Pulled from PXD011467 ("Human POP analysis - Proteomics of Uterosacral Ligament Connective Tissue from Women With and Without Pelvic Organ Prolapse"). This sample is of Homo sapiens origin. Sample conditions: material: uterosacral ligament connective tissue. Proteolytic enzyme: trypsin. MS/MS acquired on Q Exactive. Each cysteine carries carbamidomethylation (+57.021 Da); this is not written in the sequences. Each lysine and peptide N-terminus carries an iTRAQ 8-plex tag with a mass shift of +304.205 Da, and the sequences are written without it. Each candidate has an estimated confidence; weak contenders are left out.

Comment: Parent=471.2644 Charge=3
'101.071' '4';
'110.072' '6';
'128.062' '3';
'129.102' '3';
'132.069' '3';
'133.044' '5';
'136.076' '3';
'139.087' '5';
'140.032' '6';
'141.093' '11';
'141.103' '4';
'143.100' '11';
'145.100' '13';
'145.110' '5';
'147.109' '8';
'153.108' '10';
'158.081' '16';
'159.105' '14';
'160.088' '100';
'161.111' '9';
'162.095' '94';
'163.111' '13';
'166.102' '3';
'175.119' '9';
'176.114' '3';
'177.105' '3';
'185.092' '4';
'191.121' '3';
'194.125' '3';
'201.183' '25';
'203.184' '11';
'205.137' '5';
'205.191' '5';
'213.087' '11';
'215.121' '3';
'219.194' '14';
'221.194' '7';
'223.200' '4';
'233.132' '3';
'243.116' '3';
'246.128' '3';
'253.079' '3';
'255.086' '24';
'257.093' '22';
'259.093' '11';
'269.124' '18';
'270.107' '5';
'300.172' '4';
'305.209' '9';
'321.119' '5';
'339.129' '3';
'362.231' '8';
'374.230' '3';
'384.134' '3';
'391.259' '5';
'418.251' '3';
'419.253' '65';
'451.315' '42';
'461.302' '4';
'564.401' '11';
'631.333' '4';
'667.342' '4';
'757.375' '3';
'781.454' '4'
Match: NPDGCLK
ID confidence: 90%
Formula: C46[13C]14H102N16[15N]2O18S
Calculated mass: 1410.7751 Da
Mass error: -2.6 ppm
Matched intensity: 20%
Cleavages seen: 4 of 6
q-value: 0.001
Protein match: Basement membrane-specific heparan sulfate proteoglycan core protein (HSPG2, P98160)
Location: 917-923
Protein's organism: Homo sapiens
Precursor neutral mass: 1410.771 Da
Stretches of unproven order: P2-D3, G4-C5
Assigned peaks:
133.044	Imm-C(cam)
305.209	whole tag
391.259	a1
419.253	b1
451.315	y1
564.401	y2
631.333	b3
781.454	y4